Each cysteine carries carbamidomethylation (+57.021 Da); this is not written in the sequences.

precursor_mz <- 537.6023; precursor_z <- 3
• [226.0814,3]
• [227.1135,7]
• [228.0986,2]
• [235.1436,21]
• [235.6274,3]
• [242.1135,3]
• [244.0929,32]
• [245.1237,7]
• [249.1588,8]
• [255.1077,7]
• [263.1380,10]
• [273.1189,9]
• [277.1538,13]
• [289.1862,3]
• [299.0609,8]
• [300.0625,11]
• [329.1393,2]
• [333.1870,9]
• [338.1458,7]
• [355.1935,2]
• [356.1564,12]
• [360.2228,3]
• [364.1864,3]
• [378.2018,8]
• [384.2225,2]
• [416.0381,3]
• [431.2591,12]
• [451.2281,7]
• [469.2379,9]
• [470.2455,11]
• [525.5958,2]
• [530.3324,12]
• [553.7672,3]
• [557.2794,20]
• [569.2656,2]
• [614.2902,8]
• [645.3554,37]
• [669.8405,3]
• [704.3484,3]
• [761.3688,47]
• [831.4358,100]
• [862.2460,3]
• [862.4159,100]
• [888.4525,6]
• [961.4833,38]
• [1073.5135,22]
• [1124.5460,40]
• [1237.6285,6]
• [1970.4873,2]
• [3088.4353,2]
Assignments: 333.1870 (y3 +GTR) | 470.2455 (y4 +H) | 235.6274 (y4++) | 557.2794 (y5 +S) | 704.3484 (y6 +F) | 761.3688 (y7 +G) | 862.4159 (y8 +T) | 961.4833 (y9 +V) | 1124.5460 (y10 +Y) | 1237.6285 (y11 +L) | 669.8405 (y12++ +T) | 273.1189 (b4) | 227.1135 (y4-NH3++) | 553.7672 (y10-H2O++) | 255.1077 (b4-H2O) | 356.1564 (b5-H2O) | 469.2379 (b6-H2O) | 245.1237 (a4) | 235.1436 (internal-YV-CO) | 249.1588 (internal-LY-CO) | 263.1380 (internal-YV) | 277.1538 (internal-LY) | 364.1864 (internal-YVT) | 378.2018 (internal-TLY)
Match: GGGTTLYVTGFSHGTR
Posterior probability: 0.99
Competing matches: none found
Molecular formula: C70H107N21O23
Share of listed intensity explained: 57%
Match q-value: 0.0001
Source protein: RRM domain-containing protein (BJF96_g998, A0A2J8DWL0)
Location: 4-19
Organism: Verticillium dahliae
Neutral mass: 1609.785 Da

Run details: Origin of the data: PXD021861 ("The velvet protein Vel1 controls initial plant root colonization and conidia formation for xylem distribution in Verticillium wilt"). Derived from Verticillium dahliae JR2. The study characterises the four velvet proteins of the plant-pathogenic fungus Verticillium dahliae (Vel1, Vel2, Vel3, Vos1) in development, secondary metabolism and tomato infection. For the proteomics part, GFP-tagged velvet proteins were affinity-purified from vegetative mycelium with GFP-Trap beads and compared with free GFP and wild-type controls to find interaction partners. Experimental condition: strain: JR2; material: mycelium; medium: potato dextrose medium; time: 72 h growth; extract: GFP-Trap affinity pull-down. Proteolysis: trypsin. Instrument used: Q Exactive HF. These are deconvoluted peaks, so an ion of higher charge, the precursor included, can appear at its 1+ m/z.